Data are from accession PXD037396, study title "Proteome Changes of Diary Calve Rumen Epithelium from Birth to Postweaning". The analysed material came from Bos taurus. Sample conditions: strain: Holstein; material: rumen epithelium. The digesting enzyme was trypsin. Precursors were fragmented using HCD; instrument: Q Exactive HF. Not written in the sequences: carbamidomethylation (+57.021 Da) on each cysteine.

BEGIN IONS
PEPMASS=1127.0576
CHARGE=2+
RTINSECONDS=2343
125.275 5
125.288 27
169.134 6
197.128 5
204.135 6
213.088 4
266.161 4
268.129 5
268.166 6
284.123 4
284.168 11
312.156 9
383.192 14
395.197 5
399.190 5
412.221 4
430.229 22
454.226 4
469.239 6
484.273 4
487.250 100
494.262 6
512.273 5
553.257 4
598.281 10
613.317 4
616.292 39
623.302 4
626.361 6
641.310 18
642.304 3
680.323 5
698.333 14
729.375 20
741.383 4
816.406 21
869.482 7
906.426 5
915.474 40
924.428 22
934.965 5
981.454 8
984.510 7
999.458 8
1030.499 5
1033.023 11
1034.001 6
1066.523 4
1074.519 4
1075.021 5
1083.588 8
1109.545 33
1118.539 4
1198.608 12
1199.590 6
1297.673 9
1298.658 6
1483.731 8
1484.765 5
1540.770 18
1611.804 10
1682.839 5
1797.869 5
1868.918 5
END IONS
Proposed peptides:
- TSPVADAAGWVDVDKDTLQHK [99%]
Modifications: none
Calculated monoisotopic mass: 2252.1073 Da
Error: -3.0 ppm
Share of listed intensity explained: 26%
Cleavages seen: 15 of 20
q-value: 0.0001
Order taken from the database: T1-S2, P3-V4, T17-Q19, H20-K21
Peaks accounted for:
mz,ion
1540.770,y13
383.192,int. PVAD
1198.608,y10
1033.023,y19++
284.168,y2
1611.804,y14
1297.673,y11
1483.731,y12
1083.588,y9
984.510,y8
869.482,y7
268.166,int. PVA
626.361,y5
1868.918,y17
395.197,y3-NH3
1682.839,y15
934.965,y17++
1797.869,y16
268.129,b3-H2O
1118.539,precursor-NH3++
741.383,y6
266.161,y2-H2O
553.257,b6-H2O
454.226,int. PVADA
642.304,b7